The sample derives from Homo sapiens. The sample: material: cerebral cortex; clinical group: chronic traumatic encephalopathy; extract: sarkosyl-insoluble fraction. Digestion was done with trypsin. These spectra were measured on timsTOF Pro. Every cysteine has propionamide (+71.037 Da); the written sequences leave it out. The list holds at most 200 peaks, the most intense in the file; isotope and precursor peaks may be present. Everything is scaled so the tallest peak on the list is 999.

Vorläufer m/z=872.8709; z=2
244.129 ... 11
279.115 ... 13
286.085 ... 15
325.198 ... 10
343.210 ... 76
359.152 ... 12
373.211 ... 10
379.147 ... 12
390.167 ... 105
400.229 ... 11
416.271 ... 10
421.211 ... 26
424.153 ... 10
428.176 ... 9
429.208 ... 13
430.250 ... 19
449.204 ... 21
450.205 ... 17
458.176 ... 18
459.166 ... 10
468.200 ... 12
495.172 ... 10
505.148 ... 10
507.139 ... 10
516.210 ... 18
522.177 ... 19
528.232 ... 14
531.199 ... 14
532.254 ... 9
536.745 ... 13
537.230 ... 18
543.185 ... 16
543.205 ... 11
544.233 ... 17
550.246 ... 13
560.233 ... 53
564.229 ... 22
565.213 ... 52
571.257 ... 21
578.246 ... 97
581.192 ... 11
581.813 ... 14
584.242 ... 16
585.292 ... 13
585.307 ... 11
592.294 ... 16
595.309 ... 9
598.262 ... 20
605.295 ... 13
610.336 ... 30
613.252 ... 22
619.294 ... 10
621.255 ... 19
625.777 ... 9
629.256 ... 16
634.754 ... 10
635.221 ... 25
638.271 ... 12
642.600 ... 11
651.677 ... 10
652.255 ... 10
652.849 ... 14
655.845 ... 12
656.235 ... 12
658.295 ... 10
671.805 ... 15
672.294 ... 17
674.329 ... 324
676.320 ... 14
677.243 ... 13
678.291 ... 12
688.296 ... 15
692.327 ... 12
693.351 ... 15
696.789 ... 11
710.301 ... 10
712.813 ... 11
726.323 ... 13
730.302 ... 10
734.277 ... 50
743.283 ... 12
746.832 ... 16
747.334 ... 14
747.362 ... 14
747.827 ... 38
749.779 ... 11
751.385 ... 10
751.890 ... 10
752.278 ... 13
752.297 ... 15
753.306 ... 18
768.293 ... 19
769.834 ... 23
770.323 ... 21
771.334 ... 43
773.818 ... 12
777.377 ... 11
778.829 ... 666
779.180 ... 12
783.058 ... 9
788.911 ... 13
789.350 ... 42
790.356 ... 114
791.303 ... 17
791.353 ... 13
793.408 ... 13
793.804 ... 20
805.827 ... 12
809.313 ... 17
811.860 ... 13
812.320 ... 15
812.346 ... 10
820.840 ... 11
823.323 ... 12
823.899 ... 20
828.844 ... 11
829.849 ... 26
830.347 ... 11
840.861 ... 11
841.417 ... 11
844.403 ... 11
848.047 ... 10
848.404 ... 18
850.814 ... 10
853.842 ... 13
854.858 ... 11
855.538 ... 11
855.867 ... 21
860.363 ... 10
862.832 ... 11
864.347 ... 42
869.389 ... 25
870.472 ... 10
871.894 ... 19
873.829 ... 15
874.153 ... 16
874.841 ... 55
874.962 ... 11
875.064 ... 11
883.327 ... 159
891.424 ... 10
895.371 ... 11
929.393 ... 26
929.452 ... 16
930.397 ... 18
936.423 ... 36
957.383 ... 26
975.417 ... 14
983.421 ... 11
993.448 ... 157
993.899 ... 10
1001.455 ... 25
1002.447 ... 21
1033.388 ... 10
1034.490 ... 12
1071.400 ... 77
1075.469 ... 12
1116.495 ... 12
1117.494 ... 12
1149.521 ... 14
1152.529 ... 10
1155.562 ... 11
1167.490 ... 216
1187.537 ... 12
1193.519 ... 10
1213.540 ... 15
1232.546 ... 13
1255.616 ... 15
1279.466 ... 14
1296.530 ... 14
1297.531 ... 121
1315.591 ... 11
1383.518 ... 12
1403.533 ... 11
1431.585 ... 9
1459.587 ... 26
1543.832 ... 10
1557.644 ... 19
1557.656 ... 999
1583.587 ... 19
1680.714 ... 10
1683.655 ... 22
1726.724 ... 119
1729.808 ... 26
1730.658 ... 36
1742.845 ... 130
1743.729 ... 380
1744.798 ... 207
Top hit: STPYECGFDPM[+15.9949]SPAR
Assignment confidence: high, 99%
Modified residues: oxidation on M11 | Molecular formula: C74H109N19O26S2 | Share of listed intensity explained: 34% | Backbone bonds with an ion: 9 of 14 | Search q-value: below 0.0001 | Source protein: NADH-ubiquinone oxidoreductase chain 3 (MT-ND3, P03897) | Location: 34-48 | Organism: Homo sapiens | Stretches of unproven order: S1-T2, P10-S12, P13-R15
Assigned peaks: 343.210 -> y3 | 674.329 -> y6 | 789.350 -> y7 | 936.423 -> y8 | 993.448 -> y9 | 1167.490 -> y10 | 584.242 -> y10^2 | 1296.530 -> y11 | 1459.587 -> y12 | 730.302 -> y12^2 | 778.829 -> y13^2 | 449.204 -> b4 | 578.246 -> b5 | 752.297 -> b6 | 809.313 -> b7 | 1071.400 -> b9 | 325.198 -> y3-H2O | 771.334 -> y7-H2O | 929.452 -> y9-CH4SO | 746.832 -> y13-CH4SO^2 | 769.834 -> y13-H2O^2 | 770.323 -> y13-NH3^2 | 820.840 -> y14-NH3^2 | 560.233 -> b5-H2O | 734.277 -> b6-H2O | 791.303 -> b7-H2O | 421.211 -> a4 | 550.246 -> a5 | 864.347 -> parent-NH3^2 | 390.167 -> int(PYE) | 747.334 -> y13-CH4SO^2 13C